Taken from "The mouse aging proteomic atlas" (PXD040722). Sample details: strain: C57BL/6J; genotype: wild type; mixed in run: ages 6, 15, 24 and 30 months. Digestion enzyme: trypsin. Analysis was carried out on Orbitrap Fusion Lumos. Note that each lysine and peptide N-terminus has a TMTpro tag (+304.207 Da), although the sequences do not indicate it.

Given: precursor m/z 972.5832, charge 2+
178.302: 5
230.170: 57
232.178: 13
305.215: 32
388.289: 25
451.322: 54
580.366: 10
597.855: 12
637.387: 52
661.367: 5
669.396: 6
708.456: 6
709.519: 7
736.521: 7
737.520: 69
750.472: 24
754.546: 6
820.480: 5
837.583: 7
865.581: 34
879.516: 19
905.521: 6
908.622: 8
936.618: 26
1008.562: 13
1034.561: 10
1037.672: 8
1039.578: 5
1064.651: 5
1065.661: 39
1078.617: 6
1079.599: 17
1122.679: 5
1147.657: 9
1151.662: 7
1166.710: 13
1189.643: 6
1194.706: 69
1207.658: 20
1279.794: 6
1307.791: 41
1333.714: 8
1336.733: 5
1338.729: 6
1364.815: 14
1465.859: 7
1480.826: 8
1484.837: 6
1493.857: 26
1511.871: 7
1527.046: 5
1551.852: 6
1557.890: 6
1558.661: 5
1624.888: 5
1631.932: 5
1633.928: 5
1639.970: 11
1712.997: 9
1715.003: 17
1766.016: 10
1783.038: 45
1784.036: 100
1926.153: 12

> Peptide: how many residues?
9 residues.

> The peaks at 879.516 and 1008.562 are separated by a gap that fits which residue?
Subtraction gives 129.046, which matches the residue mass of glutamate (E) (129.043).

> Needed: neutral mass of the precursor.
1943.152 Da [(m/z − 1.00728) × 2].

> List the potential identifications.
#1 KQAEEIGEK 0.99

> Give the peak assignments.
whole tag 305.215
y1+ 451.322
y2+ 580.366
b5++ 597.855
y3+ 637.387
b1+ 737.520
y4+ 750.472
a2+ 837.583
b2+ 865.581
y5+ 879.516
a3+ 908.622
b3+ 936.618
y6+ 1008.562
a4+ 1037.672
b4+ 1065.661
y7+ 1079.599
a5+ 1166.710
y8-H2O+ 1189.643
b5+ 1194.706
y8+ 1207.658
a6+ 1279.794
b6+ 1307.791
b7+ 1364.815
a8+ 1465.859
b8+ 1493.857

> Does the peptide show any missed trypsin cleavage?
The enzyme failed to cut after K1, giving a count of 1.

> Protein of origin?
Plectin (Plec, Q9QXS1), residues 2553 to 2561.